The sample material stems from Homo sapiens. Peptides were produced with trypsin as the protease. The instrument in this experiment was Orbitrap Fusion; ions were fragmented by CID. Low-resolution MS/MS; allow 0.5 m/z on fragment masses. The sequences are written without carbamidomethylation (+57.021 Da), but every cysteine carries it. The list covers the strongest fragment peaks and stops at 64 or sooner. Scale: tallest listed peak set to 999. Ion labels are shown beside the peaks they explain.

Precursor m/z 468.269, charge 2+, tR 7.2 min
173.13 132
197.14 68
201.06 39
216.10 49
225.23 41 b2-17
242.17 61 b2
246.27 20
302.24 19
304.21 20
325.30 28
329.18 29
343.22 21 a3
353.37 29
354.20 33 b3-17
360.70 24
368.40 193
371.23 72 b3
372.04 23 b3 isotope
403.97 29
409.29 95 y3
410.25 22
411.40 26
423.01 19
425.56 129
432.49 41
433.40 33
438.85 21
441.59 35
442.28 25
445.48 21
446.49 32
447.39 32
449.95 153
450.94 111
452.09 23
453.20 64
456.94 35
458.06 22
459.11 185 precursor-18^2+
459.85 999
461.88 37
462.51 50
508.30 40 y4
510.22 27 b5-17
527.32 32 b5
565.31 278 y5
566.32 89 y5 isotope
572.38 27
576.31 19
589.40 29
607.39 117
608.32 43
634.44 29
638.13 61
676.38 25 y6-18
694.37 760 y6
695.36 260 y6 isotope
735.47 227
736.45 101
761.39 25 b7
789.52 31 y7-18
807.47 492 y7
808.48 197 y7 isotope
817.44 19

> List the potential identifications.
KIEGVYAR
Match probability: 0.99

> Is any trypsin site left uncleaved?
1: after K1.

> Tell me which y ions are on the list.
y3, y4, y5, y6 and y7.

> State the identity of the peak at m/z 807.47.
The ion y7 accounts for m/z 807.47: the last 7 residues (IEGVYAR), charge 1+.